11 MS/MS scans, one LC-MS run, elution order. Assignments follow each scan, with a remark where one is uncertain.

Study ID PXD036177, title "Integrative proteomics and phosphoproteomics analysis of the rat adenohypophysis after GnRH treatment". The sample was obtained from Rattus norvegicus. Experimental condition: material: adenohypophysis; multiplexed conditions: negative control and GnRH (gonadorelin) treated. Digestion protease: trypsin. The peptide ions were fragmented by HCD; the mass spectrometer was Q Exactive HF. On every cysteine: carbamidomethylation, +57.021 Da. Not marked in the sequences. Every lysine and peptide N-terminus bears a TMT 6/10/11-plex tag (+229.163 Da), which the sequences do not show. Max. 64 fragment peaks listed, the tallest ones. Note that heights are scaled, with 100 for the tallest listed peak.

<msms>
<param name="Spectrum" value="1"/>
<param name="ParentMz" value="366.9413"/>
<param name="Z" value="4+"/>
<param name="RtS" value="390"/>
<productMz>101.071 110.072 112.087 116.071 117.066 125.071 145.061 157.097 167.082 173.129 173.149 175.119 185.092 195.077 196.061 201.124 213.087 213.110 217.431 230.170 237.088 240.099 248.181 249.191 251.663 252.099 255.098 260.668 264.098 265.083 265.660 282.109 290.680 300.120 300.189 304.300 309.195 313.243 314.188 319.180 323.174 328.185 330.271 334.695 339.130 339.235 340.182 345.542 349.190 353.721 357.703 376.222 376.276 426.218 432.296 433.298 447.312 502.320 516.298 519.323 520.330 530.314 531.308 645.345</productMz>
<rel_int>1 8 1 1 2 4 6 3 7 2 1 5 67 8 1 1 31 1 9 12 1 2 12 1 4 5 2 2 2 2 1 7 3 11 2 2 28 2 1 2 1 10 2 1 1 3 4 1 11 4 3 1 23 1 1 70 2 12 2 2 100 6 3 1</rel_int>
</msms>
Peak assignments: -
Putative IDs: no confident match

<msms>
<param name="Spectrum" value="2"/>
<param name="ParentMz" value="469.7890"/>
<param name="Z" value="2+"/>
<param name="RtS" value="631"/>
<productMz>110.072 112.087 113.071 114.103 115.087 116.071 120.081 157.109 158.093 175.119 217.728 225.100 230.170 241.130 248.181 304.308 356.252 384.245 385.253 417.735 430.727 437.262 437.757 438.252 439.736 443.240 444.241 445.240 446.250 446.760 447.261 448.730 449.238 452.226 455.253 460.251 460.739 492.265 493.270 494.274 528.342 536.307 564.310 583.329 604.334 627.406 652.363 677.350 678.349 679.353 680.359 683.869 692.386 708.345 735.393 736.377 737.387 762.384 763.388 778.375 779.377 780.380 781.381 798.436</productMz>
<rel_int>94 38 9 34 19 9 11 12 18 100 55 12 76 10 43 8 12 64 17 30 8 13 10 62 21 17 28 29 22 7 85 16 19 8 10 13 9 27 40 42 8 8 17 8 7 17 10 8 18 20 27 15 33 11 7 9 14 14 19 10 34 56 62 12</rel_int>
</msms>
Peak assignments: -
Putative IDs: no peptide assigned

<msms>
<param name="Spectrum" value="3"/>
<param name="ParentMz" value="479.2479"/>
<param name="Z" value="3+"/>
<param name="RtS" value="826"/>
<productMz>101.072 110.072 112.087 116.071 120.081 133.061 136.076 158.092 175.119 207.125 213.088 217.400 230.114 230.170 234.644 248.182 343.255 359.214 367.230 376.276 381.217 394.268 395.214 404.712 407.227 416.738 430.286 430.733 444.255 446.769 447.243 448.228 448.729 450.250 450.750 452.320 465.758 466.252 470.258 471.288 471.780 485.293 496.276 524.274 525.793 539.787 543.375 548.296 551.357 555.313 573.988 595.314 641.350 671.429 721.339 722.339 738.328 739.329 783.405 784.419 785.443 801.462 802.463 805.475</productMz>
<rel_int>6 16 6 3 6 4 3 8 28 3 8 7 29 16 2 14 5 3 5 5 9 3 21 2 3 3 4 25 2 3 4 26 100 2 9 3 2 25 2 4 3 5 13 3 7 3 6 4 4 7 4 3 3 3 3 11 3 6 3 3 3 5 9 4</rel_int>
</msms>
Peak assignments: -
Putative IDs: unknown

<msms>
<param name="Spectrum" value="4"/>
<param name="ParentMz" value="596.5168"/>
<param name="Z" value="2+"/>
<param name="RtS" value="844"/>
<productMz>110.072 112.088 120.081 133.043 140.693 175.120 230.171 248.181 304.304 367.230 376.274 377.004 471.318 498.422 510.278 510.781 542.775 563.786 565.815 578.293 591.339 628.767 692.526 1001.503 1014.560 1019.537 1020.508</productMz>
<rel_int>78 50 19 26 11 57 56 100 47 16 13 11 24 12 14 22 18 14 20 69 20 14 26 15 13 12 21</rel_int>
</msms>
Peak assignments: -
Putative IDs: unknown

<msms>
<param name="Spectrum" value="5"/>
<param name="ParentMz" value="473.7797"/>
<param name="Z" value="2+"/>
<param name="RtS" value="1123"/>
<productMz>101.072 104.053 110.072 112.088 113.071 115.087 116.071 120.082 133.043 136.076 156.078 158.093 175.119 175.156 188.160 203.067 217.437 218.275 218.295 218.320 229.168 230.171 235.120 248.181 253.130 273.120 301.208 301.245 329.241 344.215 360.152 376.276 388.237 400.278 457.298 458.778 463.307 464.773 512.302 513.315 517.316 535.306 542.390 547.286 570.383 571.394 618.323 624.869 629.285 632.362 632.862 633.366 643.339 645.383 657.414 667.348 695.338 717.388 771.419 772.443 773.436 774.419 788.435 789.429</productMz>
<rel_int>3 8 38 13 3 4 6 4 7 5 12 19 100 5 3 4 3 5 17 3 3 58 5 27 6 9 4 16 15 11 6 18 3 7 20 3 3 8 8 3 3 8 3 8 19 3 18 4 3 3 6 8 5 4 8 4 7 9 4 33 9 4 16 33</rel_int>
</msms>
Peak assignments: y1 = 175.119; cleaved tag = 230.171; b6 = 772.443; b3 = 457.298; y1-17 = 158.093; b4 = 570.383; y6 = 618.323; a1 = 301.245; b1 = 329.241; imm(R-17) = 112.088; y2-17 = 273.120; b5 = 657.414; precursor-18(2+) = 464.773; y5 = 547.286; b2 = 400.278; y3-17 = 360.152; a4 = 542.390
Putative IDs:
1. VAGISDR, probability 85%
Monoisotopic mass: 945.5446 Da
Protein: Tenascin-R (Tnr, Q05546)
Position in protein: 334-340
Order not fixed by the main ion series: none

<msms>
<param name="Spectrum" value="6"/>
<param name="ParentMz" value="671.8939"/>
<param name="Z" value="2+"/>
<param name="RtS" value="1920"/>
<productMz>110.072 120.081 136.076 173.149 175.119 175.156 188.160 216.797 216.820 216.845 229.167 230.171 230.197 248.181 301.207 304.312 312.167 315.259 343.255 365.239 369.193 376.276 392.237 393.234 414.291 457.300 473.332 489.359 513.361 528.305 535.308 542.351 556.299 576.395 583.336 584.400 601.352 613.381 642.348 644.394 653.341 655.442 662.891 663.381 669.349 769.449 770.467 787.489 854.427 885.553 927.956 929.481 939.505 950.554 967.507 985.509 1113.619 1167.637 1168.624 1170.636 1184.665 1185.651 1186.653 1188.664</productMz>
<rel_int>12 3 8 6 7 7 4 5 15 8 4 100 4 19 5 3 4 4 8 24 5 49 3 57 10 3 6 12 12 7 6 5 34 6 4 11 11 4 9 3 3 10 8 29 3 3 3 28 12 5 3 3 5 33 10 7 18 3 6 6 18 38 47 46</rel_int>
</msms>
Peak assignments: cleaved tag = 230.171; b1 = 393.234; y1 = 376.276; b2 = 556.299; y6 = 950.554; precursor-17(2+) = 663.381; y5 = 787.489; a1 = 365.239; y2 = 489.359; b5 = 854.427; y4-18 = 655.442; b6 = 967.507; a3 = 642.348; precursor-18(2+) = 662.891; imm(Y) = 136.076; a2 = 528.305; y3 = 576.395; y5-17 = 770.467
Putative IDs:
1. YYNPSLK, probability 35%
2. YYPNSLK, probability 25%
Another sequence also explains some of the peaks.

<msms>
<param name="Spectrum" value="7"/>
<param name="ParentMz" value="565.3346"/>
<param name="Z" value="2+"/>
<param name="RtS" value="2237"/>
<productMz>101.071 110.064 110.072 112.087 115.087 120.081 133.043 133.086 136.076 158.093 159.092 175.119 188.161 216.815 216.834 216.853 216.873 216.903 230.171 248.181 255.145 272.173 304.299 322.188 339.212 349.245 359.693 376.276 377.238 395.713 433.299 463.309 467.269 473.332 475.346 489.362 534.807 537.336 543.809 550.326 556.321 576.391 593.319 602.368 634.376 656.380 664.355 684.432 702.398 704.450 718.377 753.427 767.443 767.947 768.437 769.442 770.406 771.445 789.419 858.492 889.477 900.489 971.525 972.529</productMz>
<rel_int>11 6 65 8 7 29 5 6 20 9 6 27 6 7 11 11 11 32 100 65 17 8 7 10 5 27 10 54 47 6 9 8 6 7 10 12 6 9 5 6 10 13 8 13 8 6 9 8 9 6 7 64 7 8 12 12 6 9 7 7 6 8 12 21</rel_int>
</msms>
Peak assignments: cleaved tag = 230.171; y7 = 753.427; b1 = 377.238; imm(F) = 120.081; a1 = 349.245; y1 = 175.119; y2-17 = 255.145; precursor-18(2+) = 556.321; y1-17 = 158.093; b4 = 684.432; imm(R-17) = 112.087; y2 = 272.173; b6 = 858.492; y6 = 656.380
Putative IDs:
1. FPPLSSPR, probability 90%
Monoisotopic mass: 1128.6494 Da
Protein: Tripeptidyl-peptidase 1 (Tpp1, Q9EQV6)
Position in protein: 176-183
Order not fixed by the main ion series: P3-L4

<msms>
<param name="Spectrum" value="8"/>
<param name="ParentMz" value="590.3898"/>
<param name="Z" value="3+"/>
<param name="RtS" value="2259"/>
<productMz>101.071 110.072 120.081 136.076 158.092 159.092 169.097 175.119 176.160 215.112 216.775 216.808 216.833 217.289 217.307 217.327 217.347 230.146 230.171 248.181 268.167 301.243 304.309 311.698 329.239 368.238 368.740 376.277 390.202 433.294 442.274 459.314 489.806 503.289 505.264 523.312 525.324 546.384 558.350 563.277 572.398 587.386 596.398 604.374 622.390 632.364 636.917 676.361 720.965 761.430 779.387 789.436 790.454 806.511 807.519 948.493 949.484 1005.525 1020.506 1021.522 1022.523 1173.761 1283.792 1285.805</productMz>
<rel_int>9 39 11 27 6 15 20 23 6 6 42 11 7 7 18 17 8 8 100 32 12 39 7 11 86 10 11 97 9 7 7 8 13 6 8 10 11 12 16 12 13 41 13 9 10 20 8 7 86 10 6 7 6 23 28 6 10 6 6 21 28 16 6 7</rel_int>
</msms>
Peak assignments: cleaved tag = 230.171; y1 = 376.277; y9(2+) = 720.965; b1 = 329.239; y6(2+) = 587.386; a1 = 301.243; y6 = 1173.761; b4 = 596.398; TLK internal = 572.398; PAV internal = 268.167; y7(2+) = 636.917
Putative IDs:
1. VPAVPETLKK, probability 50%

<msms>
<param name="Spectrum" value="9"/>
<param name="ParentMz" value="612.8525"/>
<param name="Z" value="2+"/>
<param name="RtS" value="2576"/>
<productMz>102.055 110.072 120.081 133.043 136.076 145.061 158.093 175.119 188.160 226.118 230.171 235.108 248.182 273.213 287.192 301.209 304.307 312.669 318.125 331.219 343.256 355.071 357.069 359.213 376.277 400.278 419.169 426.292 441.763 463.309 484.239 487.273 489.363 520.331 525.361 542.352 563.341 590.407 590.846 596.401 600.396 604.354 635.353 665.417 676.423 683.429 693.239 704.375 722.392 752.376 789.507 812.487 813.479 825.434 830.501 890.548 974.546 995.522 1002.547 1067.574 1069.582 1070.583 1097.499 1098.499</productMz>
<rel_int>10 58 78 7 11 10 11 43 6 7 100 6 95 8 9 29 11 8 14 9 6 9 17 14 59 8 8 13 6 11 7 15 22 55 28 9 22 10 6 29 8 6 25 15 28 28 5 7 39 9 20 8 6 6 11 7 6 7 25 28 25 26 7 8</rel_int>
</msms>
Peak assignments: cleaved tag = 230.171; y1 = 175.119; b4 = 676.423; b3 = 563.341; b5 = 789.507; y2-17 = 318.125; imm(Y) = 136.076; y1-17 = 158.093; b1 = 287.192; b2 = 400.278; y3-17 = 419.169; imm(C(cam)) = 133.043; b6 = 890.548; y6 = 825.434
Putative IDs:
1. GLYILTCR, probability 90%
Monoisotopic mass: 1223.6899 Da
Protein: Similar to expressed sequence AW413625 (Predicted) (Fam111a, A6I0E1)
Position in protein: 374-381
Order not fixed by the main ion series: none

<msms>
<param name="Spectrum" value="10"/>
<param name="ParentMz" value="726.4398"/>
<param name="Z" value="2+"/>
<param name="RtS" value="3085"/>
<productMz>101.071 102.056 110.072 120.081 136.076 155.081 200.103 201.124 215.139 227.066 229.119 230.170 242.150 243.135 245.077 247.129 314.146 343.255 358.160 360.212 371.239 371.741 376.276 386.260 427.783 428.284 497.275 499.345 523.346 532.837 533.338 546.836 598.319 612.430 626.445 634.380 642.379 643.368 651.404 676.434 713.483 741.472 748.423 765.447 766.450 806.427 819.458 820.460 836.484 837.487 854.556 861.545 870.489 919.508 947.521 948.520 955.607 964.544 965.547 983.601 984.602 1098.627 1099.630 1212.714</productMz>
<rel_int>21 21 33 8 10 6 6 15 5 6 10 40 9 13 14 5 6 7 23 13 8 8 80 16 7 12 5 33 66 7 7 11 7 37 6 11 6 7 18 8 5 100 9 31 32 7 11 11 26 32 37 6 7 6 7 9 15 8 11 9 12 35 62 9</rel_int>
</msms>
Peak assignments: -
Putative IDs: unidentified
Seems to contain ions of: GVLLEIEDLQANQFK (3+), giving y1 = 376.276; b2 = 386.260; b3 = 499.345; y2 = 523.346; b4 = 612.430; y3 = 651.404; b5 = 741.472; y4 = 765.447; y5 = 836.484; b6 = 854.556; y6 = 964.544; b7 = 983.601; b8 = 1098.627

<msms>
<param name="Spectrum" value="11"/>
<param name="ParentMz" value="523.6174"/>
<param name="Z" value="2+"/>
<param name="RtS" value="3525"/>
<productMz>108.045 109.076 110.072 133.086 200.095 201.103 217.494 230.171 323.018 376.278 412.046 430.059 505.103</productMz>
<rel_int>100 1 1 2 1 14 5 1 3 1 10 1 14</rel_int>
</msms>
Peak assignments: -
Putative IDs: not identified